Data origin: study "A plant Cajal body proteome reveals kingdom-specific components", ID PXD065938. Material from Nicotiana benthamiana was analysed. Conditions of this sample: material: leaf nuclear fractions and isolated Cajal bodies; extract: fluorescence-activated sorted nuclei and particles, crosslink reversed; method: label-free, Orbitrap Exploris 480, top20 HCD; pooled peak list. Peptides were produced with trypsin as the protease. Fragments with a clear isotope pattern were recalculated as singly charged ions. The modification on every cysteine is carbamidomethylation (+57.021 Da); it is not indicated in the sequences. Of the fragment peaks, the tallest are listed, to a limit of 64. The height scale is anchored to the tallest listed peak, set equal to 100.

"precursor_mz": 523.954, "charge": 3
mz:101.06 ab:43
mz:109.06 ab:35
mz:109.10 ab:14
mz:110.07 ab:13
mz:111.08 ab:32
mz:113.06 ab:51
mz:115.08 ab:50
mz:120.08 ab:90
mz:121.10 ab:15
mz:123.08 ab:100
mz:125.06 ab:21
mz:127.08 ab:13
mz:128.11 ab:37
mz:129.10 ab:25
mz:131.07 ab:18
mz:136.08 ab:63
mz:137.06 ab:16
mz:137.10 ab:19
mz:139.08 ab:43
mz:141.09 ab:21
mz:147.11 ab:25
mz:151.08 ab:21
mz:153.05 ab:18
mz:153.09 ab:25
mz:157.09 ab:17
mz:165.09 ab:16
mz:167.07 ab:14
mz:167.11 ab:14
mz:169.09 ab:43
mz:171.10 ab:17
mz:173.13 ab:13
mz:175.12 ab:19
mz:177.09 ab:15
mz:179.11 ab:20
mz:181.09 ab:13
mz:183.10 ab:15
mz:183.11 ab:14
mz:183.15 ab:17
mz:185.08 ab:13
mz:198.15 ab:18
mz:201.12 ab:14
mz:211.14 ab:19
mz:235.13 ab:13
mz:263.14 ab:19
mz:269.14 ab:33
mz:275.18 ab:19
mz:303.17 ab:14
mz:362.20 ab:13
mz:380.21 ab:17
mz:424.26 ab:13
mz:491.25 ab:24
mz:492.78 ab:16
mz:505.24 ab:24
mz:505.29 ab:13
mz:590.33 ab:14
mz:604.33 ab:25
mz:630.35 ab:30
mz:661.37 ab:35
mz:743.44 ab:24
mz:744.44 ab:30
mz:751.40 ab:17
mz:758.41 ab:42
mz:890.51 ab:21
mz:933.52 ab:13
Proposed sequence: SKVEVLYFLETGGK
How sure: strong, 90%
Other candidates: nothing close
PTMs: none
Elemental formula: C73H116N16O22
Calculated mass: 1568.8450 Da
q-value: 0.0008
Precursor neutral mass: 1568.840 Da
Assignments: 147.11 y1, 362.20 y4, 491.25 y5, 604.33 y6, 751.40 y7, 129.10 y1-H2O, 120.08 F immonium, 136.08 Y immonium